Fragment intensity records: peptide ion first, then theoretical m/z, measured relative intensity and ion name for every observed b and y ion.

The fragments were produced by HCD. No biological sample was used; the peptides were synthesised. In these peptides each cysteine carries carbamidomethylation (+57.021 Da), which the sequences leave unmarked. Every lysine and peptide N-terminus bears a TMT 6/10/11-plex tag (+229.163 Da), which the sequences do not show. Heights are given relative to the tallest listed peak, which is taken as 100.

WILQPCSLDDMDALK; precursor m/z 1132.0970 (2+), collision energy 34
	376.276;34% y1+
	416.250;49% b1+
	489.360;14% y2+
	529.334;58% b2+
	560.397;55% y3+
	642.418;60% b3+
	675.424;9% y4+
	770.476;100% b4+
	806.464;25% y5+
	921.491;19% y6+
	1027.560;6% b6+
	1036.518;12% y7+
	1114.592;4% b7+
	1236.634;5% y9+
	1396.665;5% y10+
	1457.730;5% b10+
	1493.718;65% y11+
	1703.797;6% b12+
	1734.860;6% y13+

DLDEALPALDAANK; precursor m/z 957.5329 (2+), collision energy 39
	345.197;52% b1+
	376.276;33% y1+
	458.281;16% b2+
	490.319;31% y2+
	514.801;2% y8++
	561.356;23% y3+
	573.308;84% b3+
	632.393;58% y4+
	702.351;73% b4+
	747.420;17% y5+
	773.388;100% b5+
	860.504;9% y6+
	886.472;56% b6+
	931.541;5% y7+
	983.525;4% b7+
	1028.594;53% y8+
	1054.562;6% b8+
	1141.678;6% y9+
	1167.646;2% b9+
	1212.715;3% y10+
	1282.673;5% b10+
	1341.758;3% y11+
	1353.710;2% b11+
	1456.785;1% y12+

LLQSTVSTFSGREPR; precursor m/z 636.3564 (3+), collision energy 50
	175.119;74% y1+
	272.172;100% y2+
	343.254;92% b1+
	401.214;4% y3+
	424.722;1% y7++
	456.338;74% b2+
	557.315;1% y4+
	584.397;48% b3+
	671.429;25% b4+
	701.369;2% y6+
	772.477;14% b5+
	848.437;1% y7+
	949.485;1% y8+
	958.577;1% b7+
	1036.517;2% y9+
	1135.585;2% y10+

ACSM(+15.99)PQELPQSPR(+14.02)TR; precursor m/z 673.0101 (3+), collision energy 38
	175.119;22% y1+
	272.172;9% y4++
	276.167;9% y2+
	301.207;25% b1+
	315.688;4% y5++
	428.243;80% y7++
	461.238;16% b2+
	484.785;71% y8++
	543.336;7% y4+
	548.270;43% b3+
	613.336;18% y10++
	661.862;38% y11++
	695.305;100% b4+
	758.427;7% y6+
	855.480;76% y7+
	920.417;5% b6+
	968.564;8% y8+
	1049.459;14% b7+
	1097.606;8% y9+
	1162.543;6% b8+

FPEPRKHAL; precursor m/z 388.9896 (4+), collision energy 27
	132.102;17% y1+
	203.139;13% y2+
	317.541;90% y6+++
	340.198;1% y3+
	377.239;57% b1+
	392.907;3% y8+++
	405.253;9% b6+++
	427.282;1% y5++
	450.940;100% b7+++
	474.291;5% b2+
	474.619;45% b8+++
	475.809;59% y6++
	540.330;4% y7++
	588.856;5% y8++
	603.334;68% b3+
	607.377;1% b6++

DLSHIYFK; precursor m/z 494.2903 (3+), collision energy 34
	341.690;100% b4++
	343.707;1% y3++
	345.197;6% b1+
	376.276;27% y1+
	398.232;18% b5++
	458.281;7% b2+
	468.779;1% y5++
	479.763;5% b6++
	523.344;50% y2+
	545.313;45% b3+
	682.372;33% b4+
	686.407;63% y3+
	795.456;2% b5+
	799.492;9% y4+

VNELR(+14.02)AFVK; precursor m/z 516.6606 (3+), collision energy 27
	329.239;2% b1+
	376.276;4% y1+
	428.266;6% b5++
	463.785;1% b6++
	475.344;4% y2+
	488.829;100% y6++
	572.324;39% b3+
	586.853;2% b8++
	610.372;3% y8++
	622.413;3% y3+
	685.408;2% b4+
	693.450;3% y4+

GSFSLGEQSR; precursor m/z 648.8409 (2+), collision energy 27
	175.119;41% y1+
	262.151;7% y2+
	287.192;15% b1+
	374.224;18% b2+
	390.210;63% y3+
	521.292;20% b3+
	576.274;15% y5+
	608.324;34% b4+
	689.358;11% y6+
	721.408;48% b5+
	776.390;20% y7+
	778.430;29% b6+
	907.472;100% b7+
	923.458;16% y8+
	1010.490;18% y9+
	1035.531;34% b8+
	1122.563;29% b9+

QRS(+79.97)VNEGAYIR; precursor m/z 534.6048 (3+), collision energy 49
	175.119;100% y1+
	257.669;29% b2++
	288.203;11% y2+
	341.168;3% b3++
	358.229;27% b1+
	447.723;4% b5++
	451.266;19% y3+
	514.330;4% b2+
	522.303;21% y4+
	540.755;4% b7++
	579.325;38% y5+
	708.367;11% y6+
	822.410;10% y7+
	921.479;6% y8+